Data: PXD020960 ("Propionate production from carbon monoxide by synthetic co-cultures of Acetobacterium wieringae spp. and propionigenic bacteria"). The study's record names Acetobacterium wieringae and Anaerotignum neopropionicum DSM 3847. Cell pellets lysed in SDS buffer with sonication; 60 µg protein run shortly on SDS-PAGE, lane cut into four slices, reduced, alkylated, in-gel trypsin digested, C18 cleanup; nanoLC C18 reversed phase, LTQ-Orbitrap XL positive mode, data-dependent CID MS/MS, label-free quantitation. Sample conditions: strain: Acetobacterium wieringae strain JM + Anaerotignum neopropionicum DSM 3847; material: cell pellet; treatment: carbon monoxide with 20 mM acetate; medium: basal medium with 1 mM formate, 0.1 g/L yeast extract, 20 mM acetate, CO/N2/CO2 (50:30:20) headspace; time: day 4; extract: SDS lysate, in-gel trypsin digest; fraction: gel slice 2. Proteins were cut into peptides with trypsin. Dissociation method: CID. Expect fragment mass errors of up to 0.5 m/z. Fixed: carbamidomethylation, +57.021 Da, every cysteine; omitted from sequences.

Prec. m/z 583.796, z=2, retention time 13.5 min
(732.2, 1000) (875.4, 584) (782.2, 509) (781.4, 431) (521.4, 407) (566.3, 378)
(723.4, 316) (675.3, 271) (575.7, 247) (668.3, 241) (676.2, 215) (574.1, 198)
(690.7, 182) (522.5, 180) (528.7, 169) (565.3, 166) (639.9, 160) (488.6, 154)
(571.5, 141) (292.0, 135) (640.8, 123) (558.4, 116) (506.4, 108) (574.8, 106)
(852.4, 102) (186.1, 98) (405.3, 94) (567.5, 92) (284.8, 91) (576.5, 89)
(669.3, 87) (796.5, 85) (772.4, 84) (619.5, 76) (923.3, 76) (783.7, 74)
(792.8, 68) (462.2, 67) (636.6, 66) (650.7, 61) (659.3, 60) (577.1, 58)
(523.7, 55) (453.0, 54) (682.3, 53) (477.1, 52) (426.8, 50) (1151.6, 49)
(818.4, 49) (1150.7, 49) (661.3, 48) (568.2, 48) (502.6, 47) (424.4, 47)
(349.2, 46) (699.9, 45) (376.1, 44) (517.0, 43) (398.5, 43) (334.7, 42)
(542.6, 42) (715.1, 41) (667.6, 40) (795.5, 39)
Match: YQGQALTTER
Assignment confidence: very strong
Formula: C49H79N15O18; Residues whose order the peaks leave open: T8-R10
Fragment ions:
| m/z | ion |
|---|---|
| 405.3 | y3 |
| 506.4 | y4 |
| 619.5 | y5 |
| 690.7 | y6 |
| 818.4 | y7 |
| 875.4 | y8 |
| 502.6 | y9(2+) |
| 292.0 | b2 |
| 349.2 | b3 |
| 477.1 | b4 |
| 661.3 | b6 |
| 574.8 | precursor-18(2+) |
| 575.7 | precursor-17(2+) |